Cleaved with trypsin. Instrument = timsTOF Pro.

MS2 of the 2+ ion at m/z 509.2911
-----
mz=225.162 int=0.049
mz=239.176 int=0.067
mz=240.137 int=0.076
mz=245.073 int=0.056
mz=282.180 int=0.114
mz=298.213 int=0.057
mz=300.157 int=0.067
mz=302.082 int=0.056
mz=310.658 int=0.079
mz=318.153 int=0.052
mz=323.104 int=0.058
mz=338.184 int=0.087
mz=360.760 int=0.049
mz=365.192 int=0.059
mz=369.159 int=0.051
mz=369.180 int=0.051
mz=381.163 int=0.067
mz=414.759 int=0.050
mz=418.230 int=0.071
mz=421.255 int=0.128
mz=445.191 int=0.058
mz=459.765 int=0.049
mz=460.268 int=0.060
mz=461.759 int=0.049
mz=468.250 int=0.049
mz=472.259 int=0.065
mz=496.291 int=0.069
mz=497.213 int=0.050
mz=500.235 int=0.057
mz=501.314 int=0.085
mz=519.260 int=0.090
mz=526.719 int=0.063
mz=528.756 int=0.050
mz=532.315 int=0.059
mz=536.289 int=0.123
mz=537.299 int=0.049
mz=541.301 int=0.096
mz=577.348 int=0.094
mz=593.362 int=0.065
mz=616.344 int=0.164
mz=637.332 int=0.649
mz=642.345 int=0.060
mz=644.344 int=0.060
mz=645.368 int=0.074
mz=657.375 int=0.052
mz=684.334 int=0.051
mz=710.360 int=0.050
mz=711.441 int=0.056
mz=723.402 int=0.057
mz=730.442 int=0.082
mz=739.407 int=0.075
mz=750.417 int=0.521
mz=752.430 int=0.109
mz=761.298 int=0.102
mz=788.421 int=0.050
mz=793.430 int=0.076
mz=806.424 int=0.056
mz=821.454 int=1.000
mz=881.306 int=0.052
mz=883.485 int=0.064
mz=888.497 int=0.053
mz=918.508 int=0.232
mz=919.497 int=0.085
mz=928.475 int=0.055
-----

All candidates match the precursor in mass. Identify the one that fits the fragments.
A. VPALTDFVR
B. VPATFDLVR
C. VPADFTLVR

Which one? A, VPALTDFVR.

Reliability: near certain, 99%
Annotation:
282.180 internal-PAL
310.658 y5-NH3^2
421.255 y3
519.260 y4-NH3
536.289 y4
637.332 y5
750.417 y6
821.454 y7
918.508 y8